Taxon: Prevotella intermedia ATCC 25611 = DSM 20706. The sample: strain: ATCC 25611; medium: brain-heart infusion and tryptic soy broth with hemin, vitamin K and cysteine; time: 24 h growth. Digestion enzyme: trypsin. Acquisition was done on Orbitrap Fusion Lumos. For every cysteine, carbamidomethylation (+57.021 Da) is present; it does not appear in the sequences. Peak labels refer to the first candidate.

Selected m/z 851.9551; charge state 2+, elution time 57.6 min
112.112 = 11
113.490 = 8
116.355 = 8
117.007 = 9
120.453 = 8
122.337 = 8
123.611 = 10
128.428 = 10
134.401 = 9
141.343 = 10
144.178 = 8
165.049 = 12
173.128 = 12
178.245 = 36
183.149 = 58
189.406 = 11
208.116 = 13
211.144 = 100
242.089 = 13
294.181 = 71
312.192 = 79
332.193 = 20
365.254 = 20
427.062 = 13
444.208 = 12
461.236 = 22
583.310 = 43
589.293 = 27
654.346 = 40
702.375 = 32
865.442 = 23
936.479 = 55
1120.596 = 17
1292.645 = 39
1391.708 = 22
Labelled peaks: y_3 +NAK = 332.193; y_4 +E = 461.236; y_5 +Q = 589.293; y_6 +I = 702.375; y_7 +Y = 865.442; y_8 +A = 936.479; y_10 +AI = 1120.596; y_12 +GD = 1292.645; y_13 +V = 1391.708; b_2 +[+26.0157]-IA = 211.144; b_3 +T = 312.192; b_6 +VGD = 583.310; b_7 +A = 654.346; y_4-NH3 = 444.208; b_3-H2O = 294.181; a_1 = 112.112; a_2 = 183.149
Interpretation: [+26.0157]-IATVGDAIAYIQENAK (highly likely)
Modifications: an acetaldehyde adduct on the N-terminus
Calculated mass: 1701.8938 Da
Precursor error: +1.1 ppm
Backbone bonds with an ion: 11 of 15
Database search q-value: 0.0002
From protein: Acyl carrier protein (acpP, A0A0H5AYS5)
Species: Prevotella intermedia
Stretches of unproven order: I1-A2, G5-D6, N14-K16